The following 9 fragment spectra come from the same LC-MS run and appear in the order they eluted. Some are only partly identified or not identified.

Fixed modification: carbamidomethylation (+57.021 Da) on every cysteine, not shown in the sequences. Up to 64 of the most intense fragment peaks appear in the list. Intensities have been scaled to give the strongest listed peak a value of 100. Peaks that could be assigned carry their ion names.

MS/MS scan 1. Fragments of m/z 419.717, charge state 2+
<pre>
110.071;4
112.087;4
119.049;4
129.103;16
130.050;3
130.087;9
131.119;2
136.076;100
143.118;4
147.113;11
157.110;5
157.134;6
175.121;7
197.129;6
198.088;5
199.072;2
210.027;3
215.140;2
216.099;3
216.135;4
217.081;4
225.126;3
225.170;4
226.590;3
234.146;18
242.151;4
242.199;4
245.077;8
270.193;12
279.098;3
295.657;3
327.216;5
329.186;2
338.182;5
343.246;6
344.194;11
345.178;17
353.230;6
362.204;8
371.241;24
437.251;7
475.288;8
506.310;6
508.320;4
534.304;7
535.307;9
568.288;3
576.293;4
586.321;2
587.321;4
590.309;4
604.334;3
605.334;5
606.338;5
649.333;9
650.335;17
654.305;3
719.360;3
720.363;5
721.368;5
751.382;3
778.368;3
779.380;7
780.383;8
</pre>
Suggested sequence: unknown

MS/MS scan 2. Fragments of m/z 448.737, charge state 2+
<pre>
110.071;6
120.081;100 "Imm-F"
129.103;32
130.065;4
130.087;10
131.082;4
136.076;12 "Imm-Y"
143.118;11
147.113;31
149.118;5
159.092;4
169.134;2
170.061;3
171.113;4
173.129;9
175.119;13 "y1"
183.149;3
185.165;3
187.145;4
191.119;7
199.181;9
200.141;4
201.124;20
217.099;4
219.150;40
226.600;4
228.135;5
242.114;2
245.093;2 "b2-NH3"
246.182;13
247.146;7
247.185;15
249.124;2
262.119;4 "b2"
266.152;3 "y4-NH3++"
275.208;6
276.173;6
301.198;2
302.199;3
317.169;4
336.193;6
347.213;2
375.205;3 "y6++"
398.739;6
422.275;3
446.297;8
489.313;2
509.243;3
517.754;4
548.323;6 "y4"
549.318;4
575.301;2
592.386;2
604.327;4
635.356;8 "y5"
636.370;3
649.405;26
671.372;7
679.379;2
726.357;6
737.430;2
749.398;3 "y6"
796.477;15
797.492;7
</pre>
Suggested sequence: FNSPLYR
Conf.: 40%
Competing matches: FNCSLKK (15%)
The evidence is split between these peptides.

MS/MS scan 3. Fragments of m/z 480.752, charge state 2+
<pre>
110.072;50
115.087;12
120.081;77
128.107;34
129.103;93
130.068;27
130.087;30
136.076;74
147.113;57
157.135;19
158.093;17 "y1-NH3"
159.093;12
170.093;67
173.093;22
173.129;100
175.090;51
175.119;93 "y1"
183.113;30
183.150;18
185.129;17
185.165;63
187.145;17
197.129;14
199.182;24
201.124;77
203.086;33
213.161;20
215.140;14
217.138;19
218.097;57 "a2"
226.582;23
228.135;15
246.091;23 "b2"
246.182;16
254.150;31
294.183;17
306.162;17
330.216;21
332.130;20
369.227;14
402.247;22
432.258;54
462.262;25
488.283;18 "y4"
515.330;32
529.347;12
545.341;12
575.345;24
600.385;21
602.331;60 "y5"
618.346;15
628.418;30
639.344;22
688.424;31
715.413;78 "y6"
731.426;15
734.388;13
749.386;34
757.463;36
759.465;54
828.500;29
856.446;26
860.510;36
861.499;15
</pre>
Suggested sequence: NMINALER
Conf.: 75%

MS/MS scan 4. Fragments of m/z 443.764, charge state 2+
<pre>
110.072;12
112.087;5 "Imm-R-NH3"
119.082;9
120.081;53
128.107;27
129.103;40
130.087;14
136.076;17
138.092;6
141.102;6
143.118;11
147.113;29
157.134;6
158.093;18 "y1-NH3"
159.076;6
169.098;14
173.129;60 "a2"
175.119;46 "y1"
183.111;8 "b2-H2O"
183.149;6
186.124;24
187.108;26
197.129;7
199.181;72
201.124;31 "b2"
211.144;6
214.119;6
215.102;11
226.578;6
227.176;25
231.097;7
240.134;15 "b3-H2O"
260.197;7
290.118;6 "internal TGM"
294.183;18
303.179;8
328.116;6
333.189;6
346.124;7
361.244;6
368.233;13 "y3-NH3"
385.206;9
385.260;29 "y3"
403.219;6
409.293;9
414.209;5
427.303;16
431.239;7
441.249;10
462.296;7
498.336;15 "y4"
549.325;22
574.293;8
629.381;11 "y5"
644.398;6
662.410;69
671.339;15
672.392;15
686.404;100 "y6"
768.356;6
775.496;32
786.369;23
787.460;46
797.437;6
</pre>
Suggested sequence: VTGMIPLR
Conf.: 95%

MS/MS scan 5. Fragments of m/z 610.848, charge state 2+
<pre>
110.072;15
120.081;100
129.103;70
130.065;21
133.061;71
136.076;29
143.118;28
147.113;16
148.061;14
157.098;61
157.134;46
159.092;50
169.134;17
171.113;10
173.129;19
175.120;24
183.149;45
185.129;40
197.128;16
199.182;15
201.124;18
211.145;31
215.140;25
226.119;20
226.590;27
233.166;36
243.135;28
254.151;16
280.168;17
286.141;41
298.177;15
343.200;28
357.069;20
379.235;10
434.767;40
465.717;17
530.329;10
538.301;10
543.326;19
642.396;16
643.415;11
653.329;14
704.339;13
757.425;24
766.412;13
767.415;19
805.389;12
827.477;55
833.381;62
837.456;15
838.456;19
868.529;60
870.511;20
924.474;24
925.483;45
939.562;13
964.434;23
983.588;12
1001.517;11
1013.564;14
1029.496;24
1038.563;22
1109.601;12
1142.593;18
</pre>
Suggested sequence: unknown

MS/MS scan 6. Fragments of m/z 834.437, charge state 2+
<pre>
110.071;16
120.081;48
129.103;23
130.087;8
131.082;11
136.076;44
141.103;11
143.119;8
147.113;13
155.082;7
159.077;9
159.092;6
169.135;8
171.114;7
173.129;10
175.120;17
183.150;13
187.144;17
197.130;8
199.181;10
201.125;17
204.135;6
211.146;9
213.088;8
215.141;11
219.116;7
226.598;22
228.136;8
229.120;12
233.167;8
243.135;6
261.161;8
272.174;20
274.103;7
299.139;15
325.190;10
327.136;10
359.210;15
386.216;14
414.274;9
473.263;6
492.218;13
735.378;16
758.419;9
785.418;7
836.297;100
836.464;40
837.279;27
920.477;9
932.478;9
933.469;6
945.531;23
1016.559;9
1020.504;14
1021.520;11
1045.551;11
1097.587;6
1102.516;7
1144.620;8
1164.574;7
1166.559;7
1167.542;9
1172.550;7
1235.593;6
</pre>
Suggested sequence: none found

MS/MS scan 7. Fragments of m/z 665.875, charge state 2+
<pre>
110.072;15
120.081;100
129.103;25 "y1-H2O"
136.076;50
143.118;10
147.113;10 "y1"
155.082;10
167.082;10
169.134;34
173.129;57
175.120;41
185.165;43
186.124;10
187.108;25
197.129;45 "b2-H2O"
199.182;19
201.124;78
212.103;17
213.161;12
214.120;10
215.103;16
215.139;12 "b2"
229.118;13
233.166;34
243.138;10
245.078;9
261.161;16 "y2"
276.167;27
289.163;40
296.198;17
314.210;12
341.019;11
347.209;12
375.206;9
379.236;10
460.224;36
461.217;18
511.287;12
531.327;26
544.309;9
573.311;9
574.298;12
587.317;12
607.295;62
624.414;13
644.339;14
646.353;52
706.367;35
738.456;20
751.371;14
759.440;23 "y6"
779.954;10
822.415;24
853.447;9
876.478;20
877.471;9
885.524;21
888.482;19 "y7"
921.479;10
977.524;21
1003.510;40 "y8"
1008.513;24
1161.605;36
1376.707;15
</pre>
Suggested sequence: LTIDEWKAINK
Conf.: 75%

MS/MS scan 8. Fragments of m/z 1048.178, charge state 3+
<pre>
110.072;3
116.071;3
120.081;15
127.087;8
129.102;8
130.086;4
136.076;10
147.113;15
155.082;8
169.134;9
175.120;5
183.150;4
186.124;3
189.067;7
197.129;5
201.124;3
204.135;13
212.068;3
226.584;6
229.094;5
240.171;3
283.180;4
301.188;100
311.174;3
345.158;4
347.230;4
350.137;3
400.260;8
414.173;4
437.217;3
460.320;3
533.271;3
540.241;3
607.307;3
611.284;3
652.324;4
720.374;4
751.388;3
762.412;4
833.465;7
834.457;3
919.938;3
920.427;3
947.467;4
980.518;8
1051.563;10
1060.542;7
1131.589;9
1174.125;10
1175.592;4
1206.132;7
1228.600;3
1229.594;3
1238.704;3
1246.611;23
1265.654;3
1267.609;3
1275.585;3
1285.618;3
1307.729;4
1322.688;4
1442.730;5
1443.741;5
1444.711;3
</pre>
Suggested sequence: unknown

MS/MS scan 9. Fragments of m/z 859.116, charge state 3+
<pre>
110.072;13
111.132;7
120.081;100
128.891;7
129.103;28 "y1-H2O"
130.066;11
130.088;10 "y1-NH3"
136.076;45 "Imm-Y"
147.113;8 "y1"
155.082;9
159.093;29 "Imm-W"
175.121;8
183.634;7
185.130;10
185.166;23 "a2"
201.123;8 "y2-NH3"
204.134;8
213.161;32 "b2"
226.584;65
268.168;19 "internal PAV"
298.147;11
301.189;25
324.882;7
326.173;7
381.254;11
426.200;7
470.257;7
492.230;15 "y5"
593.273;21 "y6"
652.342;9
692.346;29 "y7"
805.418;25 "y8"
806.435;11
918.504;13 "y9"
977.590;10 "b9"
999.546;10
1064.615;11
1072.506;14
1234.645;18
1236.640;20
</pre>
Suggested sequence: VLLPWTPAVYQEMELIVTGGCAK
Conf.: 90%

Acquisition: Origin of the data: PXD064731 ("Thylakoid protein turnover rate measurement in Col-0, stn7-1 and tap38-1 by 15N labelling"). The sample was prepared from Arabidopsis thaliana. Thylakoid proteins reduced (TCEP), alkylated (iodoacetamide), trypsin in-solution digest, C18 desalting; nano-LC (Ultimate 3000, PepMap C18) on Orbitrap Exploris 240 with a long acetonitrile gradient; 15N metabolic labelling for turnover. The sample: strain: Col-0; genotype: wild type; treatment: 15N metabolic labelling. Digest: trypsin. The spectra come from Orbitrap Exploris 240, and fragmentation was by HCD.